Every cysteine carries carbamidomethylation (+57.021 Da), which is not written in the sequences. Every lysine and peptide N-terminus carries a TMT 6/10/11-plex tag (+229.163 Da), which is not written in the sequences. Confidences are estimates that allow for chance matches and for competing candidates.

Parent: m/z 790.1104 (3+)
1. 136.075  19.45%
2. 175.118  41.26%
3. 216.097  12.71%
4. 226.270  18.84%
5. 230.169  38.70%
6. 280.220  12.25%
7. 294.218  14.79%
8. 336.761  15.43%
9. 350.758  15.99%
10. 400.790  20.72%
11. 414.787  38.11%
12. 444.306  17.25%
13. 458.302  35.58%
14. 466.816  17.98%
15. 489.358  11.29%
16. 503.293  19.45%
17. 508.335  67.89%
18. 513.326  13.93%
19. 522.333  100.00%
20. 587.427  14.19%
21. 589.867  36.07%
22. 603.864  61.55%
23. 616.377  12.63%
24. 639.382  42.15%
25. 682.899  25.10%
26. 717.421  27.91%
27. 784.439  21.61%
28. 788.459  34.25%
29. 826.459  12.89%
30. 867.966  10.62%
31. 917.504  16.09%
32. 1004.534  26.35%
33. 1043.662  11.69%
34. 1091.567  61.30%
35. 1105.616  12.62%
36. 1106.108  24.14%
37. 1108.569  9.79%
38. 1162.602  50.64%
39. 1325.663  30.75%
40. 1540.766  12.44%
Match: KLQSQYASSEATISQLR
Match confidence: 99%
PTMs: only the fixed ones
Theoretical neutral mass: 2367.3164 Da
Precursor error: -3.0 ppm
Bonds covered: 14 of 16
From protein: Early endosome antigen 1 (EEA1, Q15075)
Protein positions: 257-273
Species: Homo sapiens
Measured neutral mass: 2367.309 Da
Order not shown by the fragments: S14-L16
Labelled peaks: 136.075 imm(Y), 175.118 y1, 216.097 internal-QS, 230.169 cleaved tag, 294.218 b1++, 350.758 b2++, 414.787 b3++, 458.302 b4++, 503.293 y4, 513.326 b5-H2O++, 522.333 b5++, 587.427 b1, 603.864 b6++, 616.377 y5, 639.382 b7++, 682.899 b8++, 717.421 y6, 784.439 precursor-NH3+++, 788.459 y7, 826.459 b11++, 867.966 b12-H2O++, 917.504 y8, 1004.534 y9, 1043.662 b5, 1091.567 y10, 1162.602 y11, 1325.663 y12, 1540.766 y14

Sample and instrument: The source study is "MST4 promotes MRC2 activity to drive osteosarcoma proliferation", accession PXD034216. Species: Homo sapiens. Sample conditions: strain: SaOS-2; material: osteosarcoma cells; tmt mix: MST4 overexpression and empty vector control, three replicates each. Proteins were digested with trypsin. The peptide ions were fragmented by HCD; the mass spectrometer was Orbitrap Fusion.